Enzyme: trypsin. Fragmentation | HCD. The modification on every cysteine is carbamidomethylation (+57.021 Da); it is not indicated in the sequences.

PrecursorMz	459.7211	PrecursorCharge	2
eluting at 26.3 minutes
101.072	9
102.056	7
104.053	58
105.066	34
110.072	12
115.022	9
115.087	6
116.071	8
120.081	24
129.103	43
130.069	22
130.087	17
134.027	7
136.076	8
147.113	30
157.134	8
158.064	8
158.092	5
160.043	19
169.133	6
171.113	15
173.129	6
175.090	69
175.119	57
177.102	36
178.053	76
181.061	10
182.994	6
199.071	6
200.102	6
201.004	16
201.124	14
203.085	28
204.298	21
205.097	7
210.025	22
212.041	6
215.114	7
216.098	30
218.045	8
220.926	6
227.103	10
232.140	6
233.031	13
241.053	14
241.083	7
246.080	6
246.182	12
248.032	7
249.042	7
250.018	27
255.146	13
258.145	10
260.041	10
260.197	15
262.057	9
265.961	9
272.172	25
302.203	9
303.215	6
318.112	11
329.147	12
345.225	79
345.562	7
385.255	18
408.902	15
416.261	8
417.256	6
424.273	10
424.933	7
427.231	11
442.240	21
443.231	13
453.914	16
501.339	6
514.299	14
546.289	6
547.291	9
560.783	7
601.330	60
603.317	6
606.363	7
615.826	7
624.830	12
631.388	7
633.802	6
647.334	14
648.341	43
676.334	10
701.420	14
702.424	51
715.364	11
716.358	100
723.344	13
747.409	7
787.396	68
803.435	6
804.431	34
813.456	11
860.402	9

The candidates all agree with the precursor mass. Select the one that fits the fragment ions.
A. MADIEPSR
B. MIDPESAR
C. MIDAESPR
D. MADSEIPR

D, namely MADSEIPR. The b and y ion matches total 6 for A, 2 for B, 3 for C and 9 for D.

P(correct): 0.99
Explained peaks:
y1	175.119
y2	272.172
y3	385.255
y4	514.299
y5	601.330
y6	716.358
y7	787.396
b2	203.085
b3	318.112
y1-17	158.092
y2-17	255.146
a2	175.090
Imm-E	102.056
Imm-M	104.053